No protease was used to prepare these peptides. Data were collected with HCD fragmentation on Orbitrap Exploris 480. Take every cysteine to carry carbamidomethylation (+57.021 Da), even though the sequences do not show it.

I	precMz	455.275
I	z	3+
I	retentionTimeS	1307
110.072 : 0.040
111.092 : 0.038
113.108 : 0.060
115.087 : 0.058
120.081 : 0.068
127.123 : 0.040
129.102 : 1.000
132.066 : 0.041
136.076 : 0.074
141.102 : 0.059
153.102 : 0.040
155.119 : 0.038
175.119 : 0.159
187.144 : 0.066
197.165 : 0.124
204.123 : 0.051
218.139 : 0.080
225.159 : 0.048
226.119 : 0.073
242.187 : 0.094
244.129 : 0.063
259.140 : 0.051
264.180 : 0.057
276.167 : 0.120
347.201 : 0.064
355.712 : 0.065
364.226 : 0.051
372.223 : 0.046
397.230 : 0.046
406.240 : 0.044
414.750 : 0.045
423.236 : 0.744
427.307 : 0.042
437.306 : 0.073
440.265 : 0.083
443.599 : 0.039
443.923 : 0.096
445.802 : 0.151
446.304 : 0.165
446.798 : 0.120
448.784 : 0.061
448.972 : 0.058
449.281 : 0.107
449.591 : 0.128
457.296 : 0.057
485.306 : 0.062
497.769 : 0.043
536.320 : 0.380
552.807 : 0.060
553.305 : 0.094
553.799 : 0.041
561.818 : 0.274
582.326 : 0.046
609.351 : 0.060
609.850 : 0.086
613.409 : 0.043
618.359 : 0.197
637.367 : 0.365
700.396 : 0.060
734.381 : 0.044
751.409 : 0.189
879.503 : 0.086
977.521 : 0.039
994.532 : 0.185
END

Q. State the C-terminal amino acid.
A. Arginine, symbol R.

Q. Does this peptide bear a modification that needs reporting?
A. Negative.

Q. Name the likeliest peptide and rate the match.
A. KLKDKNTLFTR [99%]

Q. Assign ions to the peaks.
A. imm(F) (120.081), y(1) (175.119), b(2)-NH3 (225.159), b(2) (242.187), int. KD (244.129), y(2)-NH3 (259.140), y(2) (276.167), b(6)-NH3^2 (355.712), b(6)^2 (364.226), int. KDK (372.223), b(7)-NH3^2 (406.240), b(7)^2 (414.750), y(3) (423.236), b(4) (485.306), y(8)^2 (497.769), y(4) (536.320), y(9)-H2O^2 (552.807), y(9)-NH3^2 (553.305), y(9)^2 (561.818), y(10)-H2O^2 (609.351), y(10)-NH3^2 (609.850), b(5) (613.409), y(10)^2 (618.359), y(5) (637.367), y(6)-NH3 (734.381), y(6) (751.409), y(7) (879.503), y(8) (994.532)